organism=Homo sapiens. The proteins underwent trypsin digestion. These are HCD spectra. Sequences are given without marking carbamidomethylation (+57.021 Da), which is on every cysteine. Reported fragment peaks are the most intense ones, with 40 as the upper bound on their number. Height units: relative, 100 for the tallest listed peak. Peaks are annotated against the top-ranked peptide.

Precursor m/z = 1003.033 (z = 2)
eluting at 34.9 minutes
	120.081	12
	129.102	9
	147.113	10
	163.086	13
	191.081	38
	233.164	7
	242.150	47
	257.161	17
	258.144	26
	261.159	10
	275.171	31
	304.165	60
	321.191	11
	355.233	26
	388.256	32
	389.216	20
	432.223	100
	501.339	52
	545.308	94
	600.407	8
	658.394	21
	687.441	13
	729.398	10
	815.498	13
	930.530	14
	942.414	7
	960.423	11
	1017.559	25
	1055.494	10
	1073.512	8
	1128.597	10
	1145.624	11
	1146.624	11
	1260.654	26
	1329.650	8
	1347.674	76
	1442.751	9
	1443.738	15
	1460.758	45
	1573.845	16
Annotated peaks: 120.081: imm(F), 129.102: y1-H2O, 147.113: y1, 163.086: a1, 191.081: b1, 242.150: internal IQ, 257.161: y2-H2O, 258.144: y2-NH3, 275.171: y2, 304.165: b2, 355.233: internal IQL, 388.256: y3, 432.223: b3, 501.339: y4, 545.308: b4, 600.407: y5, 658.394: b5, 687.441: y6, 815.498: y7, 930.530: y8, 1017.559: y9, 1128.597: y10-NH3, 1145.624: y10, 1146.624: y10 iso1, 1260.654: y11, 1347.674: y12, 1442.751: y13-H2O, 1443.738: y13-NH3, 1460.758: y13, 1573.845: y14
Putative peptide: (+43.01)-FIQLLSDQSDQSVLIQK (very high)
Elemental formula: C88H145N23O30
Calculated mass: 2004.0528 Da
Bond coverage: 16 of 16
Protein: Importin-7 (IPO7, O95373)
Order taken from the database: none